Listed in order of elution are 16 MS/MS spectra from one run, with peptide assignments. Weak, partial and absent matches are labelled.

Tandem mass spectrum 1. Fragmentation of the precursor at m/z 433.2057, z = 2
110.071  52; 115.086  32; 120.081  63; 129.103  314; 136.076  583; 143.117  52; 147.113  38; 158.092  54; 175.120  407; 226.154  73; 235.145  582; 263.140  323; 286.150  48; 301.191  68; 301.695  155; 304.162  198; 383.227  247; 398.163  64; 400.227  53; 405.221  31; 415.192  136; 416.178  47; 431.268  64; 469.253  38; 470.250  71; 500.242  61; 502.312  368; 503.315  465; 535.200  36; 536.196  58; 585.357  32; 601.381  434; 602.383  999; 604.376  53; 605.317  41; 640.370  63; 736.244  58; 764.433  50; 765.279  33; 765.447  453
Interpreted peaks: no ion series assigned
Putative peptide: no reliable match
Observed mass: 864.397 Da

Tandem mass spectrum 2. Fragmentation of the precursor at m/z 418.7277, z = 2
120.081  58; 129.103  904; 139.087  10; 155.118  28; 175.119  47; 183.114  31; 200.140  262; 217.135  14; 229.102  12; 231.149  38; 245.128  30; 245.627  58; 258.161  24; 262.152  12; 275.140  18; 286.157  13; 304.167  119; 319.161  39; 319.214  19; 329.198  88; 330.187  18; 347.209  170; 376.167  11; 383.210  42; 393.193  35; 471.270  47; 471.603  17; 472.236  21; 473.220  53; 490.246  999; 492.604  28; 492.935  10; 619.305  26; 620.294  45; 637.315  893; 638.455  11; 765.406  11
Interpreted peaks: no ion series assigned
Putative peptide: none found
Observed mass: 835.441 Da

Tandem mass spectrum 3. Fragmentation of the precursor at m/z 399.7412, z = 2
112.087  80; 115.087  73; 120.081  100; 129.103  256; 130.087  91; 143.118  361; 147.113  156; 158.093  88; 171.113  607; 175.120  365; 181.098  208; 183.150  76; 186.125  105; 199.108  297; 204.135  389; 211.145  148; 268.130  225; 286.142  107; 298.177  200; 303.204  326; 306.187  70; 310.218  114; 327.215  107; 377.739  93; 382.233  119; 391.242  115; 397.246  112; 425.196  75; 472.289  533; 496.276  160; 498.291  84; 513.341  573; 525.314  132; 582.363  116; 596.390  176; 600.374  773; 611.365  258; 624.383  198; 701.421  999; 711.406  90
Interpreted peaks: no ion series assigned
Putative peptide: no confident match
Observed mass: 797.468 Da

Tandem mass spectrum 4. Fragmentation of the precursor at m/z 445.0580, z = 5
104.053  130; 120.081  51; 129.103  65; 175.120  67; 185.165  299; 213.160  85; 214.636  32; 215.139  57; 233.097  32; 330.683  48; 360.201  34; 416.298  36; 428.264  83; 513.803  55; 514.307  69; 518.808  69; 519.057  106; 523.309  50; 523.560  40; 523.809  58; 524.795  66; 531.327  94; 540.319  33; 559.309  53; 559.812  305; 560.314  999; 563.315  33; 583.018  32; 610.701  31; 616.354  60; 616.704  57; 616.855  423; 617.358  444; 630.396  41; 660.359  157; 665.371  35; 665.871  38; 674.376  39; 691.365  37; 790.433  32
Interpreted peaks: 104.053 immonium M, 175.120 y1, 233.097 a2, 416.298 y3, 513.803 y9 2+, 514.307 y9 2+ isotope, 531.327 y4, 540.319 y14 3+, 583.018 y15 3+, 616.704 y16 3+, 630.396 y5
Putative peptide: MEITKVVRHTPGELVDKLR, probable, 90%
Source protein: ParB-like catalytic effector domain-containing protein (SAMN02745219_02057, A0A1M6HN15)
Observed mass: 2220.254 Da
Order taken from the database: M1-I3, V6-T10, P11-L14, K17-L18

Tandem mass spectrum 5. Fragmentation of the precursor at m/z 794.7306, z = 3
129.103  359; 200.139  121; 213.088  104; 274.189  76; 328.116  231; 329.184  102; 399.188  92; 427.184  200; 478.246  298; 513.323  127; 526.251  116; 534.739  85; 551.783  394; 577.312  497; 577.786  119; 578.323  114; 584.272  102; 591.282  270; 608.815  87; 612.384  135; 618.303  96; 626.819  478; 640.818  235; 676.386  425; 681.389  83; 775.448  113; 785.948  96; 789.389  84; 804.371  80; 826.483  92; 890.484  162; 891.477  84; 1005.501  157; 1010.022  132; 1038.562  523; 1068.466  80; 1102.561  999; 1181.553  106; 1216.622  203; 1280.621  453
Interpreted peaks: 200.139 b2, 213.088 int PD, 274.189 y2, 328.116 int PDD, 329.184 b3, 427.184 int VPDD, 478.246 y4, 526.251 int PDDVV, 534.739 b9 2+, 551.783 y10 2+, 577.312 y5, 591.282 b10 2+, 612.384 y6-CH4SO, 640.818 b11 2+, 676.386 y6, 775.448 y7, 804.371 b14 2+, 826.483 y8-CH4SO, 890.484 y8, 1005.501 y9, 1038.562 y10-CH4SO, 1068.466 b9, 1102.561 y10, 1181.553 b10, 1216.622 b11-CH4SO, 1280.621 b11
Putative peptide: AKEYM(ox)DKGELVPDDVVVGM(ox)VR, secure, 99%
Source protein: Adenylate kinase (adk, A0A1M6DJV5)
Observed mass: 2381.170 Da
Order taken from the database: A1-K2, Y4-E9, G18-M19, V20-R21

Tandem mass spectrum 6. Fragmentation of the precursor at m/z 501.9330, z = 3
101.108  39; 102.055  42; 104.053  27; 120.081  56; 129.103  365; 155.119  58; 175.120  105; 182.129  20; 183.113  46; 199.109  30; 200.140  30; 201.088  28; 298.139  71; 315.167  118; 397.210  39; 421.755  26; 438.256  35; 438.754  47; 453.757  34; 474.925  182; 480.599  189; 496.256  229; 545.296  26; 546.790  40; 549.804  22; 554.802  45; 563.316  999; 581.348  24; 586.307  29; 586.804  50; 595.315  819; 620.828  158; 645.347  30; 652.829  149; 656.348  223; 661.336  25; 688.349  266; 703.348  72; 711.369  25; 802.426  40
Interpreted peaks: 101.108 a1, 102.055 immonium E, 104.053 immonium M, 175.120 y1, 182.129 b2-H2O, 183.113 b2-NH3, 200.140 b2, 298.139 b3-NH3, 315.167 b3, 397.210 y6 2+, 421.755 y7-CH4SO 2+, 453.757 y7 2+, 480.599 precursor-CH4SO 3+, 496.256 precursor-NH3 3+, 546.790 y9 2+, 563.316 y10-CH4SO 2+, 586.307 y10-H2O 2+, 586.804 y10-NH3 2+, 595.315 y10 2+, 620.828 y11-CH4SO 2+, 645.347 y5-NH3, 652.829 y11 2+, 656.348 y12-CH4SO 2+, 688.349 y12 2+, 711.369 b7
Putative peptide: KADPGELMM(ox)ALRR, favoured, 75% or KADPGELM(ox)MALRR, outside chance, 20%
Too few site-determining ions to place the modification firmly.
Source protein: Quinone-modifying oxidoreductase subunit QmoC (SAMN02745219_03062, A0A1M6L5C9)
Observed mass: 1502.777 Da

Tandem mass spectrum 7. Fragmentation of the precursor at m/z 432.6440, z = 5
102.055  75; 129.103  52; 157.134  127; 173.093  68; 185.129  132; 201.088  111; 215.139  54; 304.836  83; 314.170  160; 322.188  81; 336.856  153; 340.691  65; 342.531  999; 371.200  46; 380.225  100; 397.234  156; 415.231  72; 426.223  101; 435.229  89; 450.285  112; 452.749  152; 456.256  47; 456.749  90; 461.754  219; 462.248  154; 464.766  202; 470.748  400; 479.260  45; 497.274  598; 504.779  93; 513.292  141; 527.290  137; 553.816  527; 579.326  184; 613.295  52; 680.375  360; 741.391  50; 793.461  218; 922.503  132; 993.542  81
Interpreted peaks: 102.055 immonium E, 157.134 int AI-CO, 173.093 int AE-CO, 185.129 int AI, 201.088 int AE, 215.139 int LT, 314.170 b8 3+, 322.188 y2, 340.691 y5 2+, 371.200 b6 2+, 397.234 y6 2+, 426.223 b7-H2O 2+, 435.229 b7 2+, 450.285 y3, 452.749 y7-H2O 2+, 456.256 b12 3+, 461.754 y7 2+, 470.748 b8 2+, 497.274 y8 2+, 527.290 b9 2+, 553.816 y9 2+, 579.326 y4, 613.295 b5, 680.375 y5, 741.391 b6, 793.461 y6, 922.503 y7, 993.542 y8
Putative peptide: PTREEKQAILAELTEKFR, secure, 99%
Source protein: Large ribosomal subunit protein uL10 (rplJ, A0A1M6LZF4)
Observed mass: 2158.184 Da
Order taken from the database: P1-E5, F17-R18

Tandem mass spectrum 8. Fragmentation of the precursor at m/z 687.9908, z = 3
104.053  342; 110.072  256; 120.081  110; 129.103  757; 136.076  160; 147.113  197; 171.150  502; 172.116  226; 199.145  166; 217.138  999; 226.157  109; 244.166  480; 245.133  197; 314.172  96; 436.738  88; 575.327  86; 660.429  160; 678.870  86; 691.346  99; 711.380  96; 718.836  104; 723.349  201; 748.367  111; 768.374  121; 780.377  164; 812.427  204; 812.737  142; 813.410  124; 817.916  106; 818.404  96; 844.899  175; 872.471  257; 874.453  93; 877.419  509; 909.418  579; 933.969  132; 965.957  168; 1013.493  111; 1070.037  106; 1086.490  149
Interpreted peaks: 104.053 immonium M, 120.081 immonium F, 129.103 y1-H2O, 136.076 immonium Y, 147.113 y1, 217.138 a2, 245.133 b2, 723.349 y12 2+, 780.377 y13 2+, 844.899 y14 2+, 877.419 y15-CH4SO 2+, 909.418 y15 2+, 965.957 y16 2+, 1086.490 b9-H2O
Putative peptide: MIEENPAYRDFATM(ox)MVK, uncertain, 45% or MIEENPAYRDFATMM(ox)VK, uncertain, 40%
Too few site-determining ions to place the modification firmly.
Source protein: Formate--tetrahydrofolate ligase (fhs, A0A1M6DXT7)
Observed mass: 2060.951 Da

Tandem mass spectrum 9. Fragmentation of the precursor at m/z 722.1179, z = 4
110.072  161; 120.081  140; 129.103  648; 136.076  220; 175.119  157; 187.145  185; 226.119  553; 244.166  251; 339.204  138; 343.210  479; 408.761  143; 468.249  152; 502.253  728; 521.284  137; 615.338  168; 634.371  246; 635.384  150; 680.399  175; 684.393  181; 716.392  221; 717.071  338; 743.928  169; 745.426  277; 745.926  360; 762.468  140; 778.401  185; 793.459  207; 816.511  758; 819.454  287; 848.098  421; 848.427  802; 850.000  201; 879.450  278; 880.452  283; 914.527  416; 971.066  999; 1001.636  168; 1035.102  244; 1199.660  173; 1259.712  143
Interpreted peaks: 110.072 immonium H, 120.081 immonium F, 129.103 y1-H2O, 136.076 immonium Y, 187.145 a2, 502.253 y4, 615.338 y5, 778.401 y6, 879.450 y7, 880.452 b15-NH3 2+
Putative peptide: TLKFVHTPMVHWPDSMVTYIPEEK, uncertain, 60% or anything else, uncertain, 40%
Observed mass: 2884.442 Da

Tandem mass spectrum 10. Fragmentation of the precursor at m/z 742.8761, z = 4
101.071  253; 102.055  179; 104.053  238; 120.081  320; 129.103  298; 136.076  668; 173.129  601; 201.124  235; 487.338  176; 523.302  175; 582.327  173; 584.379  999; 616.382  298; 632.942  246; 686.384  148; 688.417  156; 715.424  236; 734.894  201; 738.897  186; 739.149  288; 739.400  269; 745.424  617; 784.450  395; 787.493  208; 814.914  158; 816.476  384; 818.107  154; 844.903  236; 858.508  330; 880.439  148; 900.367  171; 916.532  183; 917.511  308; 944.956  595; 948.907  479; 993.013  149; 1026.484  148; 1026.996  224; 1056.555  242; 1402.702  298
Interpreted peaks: 101.071 immonium Q, 102.055 immonium E, 104.053 immonium M, 120.081 immonium F, 129.103 y1-H2O, 136.076 immonium Y, 173.129 a2, 201.124 b2, 584.379 y5, 715.424 y6, 814.914 b14 2+, 816.476 y7, 880.439 b15 2+, 917.511 y8, 944.956 b16 2+, 1026.484 b17 2+, 1402.702 b24-H2O 2+
Putative peptide: SLGPFEPHRLHLDEMEYTTMPQVLK, probable, 90%
Source protein: Fructose-1,6-bisphosphate aldolase/phosphatase (fbp, A0A1M6EZI1)
Observed mass: 2967.475 Da
Order taken from the database: S1-L2, G3-E14, P21-K25

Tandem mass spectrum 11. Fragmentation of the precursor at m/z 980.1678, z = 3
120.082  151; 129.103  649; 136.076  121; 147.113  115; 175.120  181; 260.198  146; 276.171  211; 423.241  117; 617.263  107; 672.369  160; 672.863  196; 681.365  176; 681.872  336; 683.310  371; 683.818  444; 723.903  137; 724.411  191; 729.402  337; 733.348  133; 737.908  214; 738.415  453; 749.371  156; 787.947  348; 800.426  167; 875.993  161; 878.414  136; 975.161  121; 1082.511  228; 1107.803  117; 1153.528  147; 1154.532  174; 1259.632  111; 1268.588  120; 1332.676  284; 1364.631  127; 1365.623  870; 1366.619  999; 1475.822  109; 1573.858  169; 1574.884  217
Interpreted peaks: 120.082 immonium F, 129.103 y1-H2O, 147.113 y1, 260.198 y2, 276.171 b2, 423.241 b3, 617.263 int PDAGFE, 672.369 b12-H2O 2+, 681.365 b12 2+, 683.310 y13 2+, 683.818 y13 2+ isotope, 729.402 b13-NH3 2+, 737.908 b13 2+, 749.371 y7, 878.414 y8, 1082.511 y10, 1153.528 y11, 1154.532 y11 isotope, 1365.623 y13, 1366.619 y13 isotope
Putative peptide: FKFPIRTTPEGSIVPDAGFETGTDDLK, probable, 90%
Source protein: Dissimilatory adenylylsulfate reductase beta subunit (SAMN02745219_03057, A0A1M6L4Y0)
Observed mass: 2937.482 Da
Order taken from the database: F1-K2, P4-S12, P15-D16, G18-F19, T21-D25

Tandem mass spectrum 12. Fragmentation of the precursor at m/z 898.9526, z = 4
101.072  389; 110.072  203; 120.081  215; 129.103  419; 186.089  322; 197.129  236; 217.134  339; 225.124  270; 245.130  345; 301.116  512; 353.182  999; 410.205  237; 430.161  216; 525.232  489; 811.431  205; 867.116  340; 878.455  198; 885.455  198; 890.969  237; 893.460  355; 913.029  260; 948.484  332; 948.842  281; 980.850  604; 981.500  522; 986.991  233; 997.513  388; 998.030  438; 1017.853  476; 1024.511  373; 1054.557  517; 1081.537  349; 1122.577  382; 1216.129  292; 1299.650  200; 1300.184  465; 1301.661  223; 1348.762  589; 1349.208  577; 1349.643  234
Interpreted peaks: 101.072 immonium Q, 110.072 immonium H, 120.081 immonium F, 197.129 a2, 225.124 b2, 301.116 int QGD, 353.182 b3, 410.205 b4, 430.161 int QGDE, 525.232 b5, 981.500 b26 3+, 997.513 y17 2+, 1122.577 y19 2+
Putative peptide: (pyro)-QIQGDEPFPPAWHISVELAQPLRYGENPHQR, probable, 90%
Source protein: Bifunctional purine biosynthesis protein PurH (purH, A0A1M6IV41)
Observed mass: 3591.781 Da
Order taken from the database: Q1-I2, E6-W12, H13-I14, S15-E26, N27-R31

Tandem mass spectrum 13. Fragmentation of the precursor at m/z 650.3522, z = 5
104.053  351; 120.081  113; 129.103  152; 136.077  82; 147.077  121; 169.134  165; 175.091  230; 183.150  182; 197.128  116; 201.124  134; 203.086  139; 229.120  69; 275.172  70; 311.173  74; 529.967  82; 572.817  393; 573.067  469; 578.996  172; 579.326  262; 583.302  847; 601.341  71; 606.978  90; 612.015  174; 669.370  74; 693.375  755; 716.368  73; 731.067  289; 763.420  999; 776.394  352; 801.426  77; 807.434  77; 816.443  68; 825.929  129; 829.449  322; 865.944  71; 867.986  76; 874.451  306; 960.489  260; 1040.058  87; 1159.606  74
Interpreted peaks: 104.053 immonium M, 120.081 immonium F, 201.124 a2, 229.120 b2, 529.967 y15 3+, 578.996 y16 3+, 579.326 y16 3+ isotope, 612.015 y17 3+, 693.375 y19 3+, 716.368 b6, 731.067 y20 3+, 763.420 y21 3+, 829.449 b7, 867.986 y16 2+, 874.451 b15 2+, 960.489 b8
Putative peptide: DIDKPFLMPIEDVFSITGRGTVVTGRVER, probable, 90%
Source protein: Elongation factor Tu (tuf, A0A1M6M036)
Observed mass: 3246.725 Da
Order taken from the database: D1-I2, D3-F6, E11-D12, I16-R29

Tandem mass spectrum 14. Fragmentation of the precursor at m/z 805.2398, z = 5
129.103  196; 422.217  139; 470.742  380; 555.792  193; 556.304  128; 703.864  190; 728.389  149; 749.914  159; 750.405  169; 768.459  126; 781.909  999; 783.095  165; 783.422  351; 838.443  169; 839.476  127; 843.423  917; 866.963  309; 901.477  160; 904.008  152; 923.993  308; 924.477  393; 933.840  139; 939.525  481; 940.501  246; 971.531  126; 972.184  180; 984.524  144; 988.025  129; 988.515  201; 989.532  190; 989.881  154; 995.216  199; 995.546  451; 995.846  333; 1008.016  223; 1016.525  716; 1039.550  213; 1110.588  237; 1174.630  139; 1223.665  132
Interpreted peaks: 129.103 y1-H2O, 422.217 b8 2+, 470.742 b9 2+, 555.792 b11 2+, 703.864 y12 2+, 728.389 b7, 749.914 y14-CH4SO 2+, 781.909 y14 2+, 783.095 b24 3+, 838.443 y15 2+, 843.423 b8, 866.963 y16 2+, 904.008 b17 2+, 923.993 y17 2+, 933.840 y27 3+, 939.525 b18 2+, 971.531 y28 3+, 984.524 y20-CH4SO 2+, 988.025 y19 2+, 995.216 y29 3+, 995.546 y29 3+ isotope, 1008.016 y20-NH3 2+, 1016.525 y20 2+, 1039.550 b10, 1110.588 b11, 1174.630 y10-H2O, 1223.665 b12
Putative peptide: KVNGESLDPVALVEKLNALGGANGIGVVDM(ox)VENRLVGMK, favoured, 70% or KVNGESLDPVALVEKLNALGGANGIGVVDMVENRLVGM(ox)K, outside chance, 15%
Too few site-determining ions to place the modification firmly.
Source protein: Argininosuccinate synthase (argG, A0A1M6J1U4)
Observed mass: 4021.163 Da

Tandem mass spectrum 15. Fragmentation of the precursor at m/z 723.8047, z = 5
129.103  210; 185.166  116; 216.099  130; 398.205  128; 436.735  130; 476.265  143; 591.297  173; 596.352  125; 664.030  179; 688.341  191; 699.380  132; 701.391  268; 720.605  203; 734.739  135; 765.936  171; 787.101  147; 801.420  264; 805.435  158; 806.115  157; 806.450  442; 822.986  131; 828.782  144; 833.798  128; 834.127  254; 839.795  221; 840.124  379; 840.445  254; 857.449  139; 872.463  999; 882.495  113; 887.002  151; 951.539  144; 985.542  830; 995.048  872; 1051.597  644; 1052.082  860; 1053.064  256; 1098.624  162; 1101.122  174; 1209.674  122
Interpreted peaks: 216.099 int TGG, 436.735 b8 2+, 476.265 y4, 591.297 y5, 688.341 b6, 699.380 b14-NH3 2+, 701.391 y19 3+, 765.936 y14 2+, 787.101 y22 3+, 801.420 b7, 805.435 y7, 806.115 y23 3+, 806.450 y23 3+ isotope, 839.795 y24 3+, 840.124 y24 3+ isotope, 872.463 b8, 887.002 y16 2+, 951.539 y17 2+, 985.542 b9, 995.048 y18 2+, 1051.597 y19 2+, 1098.624 b10, 1101.122 y20 2+
Putative peptide: KAMLEDIAILTGGTVISEELGLKLDKATIDMLGR, probable, 90%
Source protein: Chaperonin GroEL (groEL, A0A1M6E6S5)
Observed mass: 3613.987 Da
Order taken from the database: K1-D6, G13-T14, E19-L20, G21-A27, T28-I29, M31-R34

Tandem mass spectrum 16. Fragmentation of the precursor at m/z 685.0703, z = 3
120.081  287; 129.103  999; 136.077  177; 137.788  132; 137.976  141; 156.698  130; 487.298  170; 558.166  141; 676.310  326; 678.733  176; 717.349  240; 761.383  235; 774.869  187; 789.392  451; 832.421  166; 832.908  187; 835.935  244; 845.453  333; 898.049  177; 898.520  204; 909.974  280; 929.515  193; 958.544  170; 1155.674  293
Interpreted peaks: no ion series assigned
Putative peptide: no peptide assigned
Observed mass: 2052.189 Da
Seems to contain ions of: RPDGSYIKFDENAAVIIKDDKSPR [z=4] - 487.298 y4, 676.310 b6, 717.349 y6, 789.392 b7, 845.453 y7

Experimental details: Sample organism: Desulfofundulus sp. TPOSR. Sample details: strain: TPOSR (DSM 110707); genome: GCF_011393055.1; material: cells; treatment: lactate (20 mM) as electron donor; time: mid-exponential phase. Proteolytic enzyme: trypsin. Acquisition details: instrument Orbitrap Exploris 480, fragmentation HCD.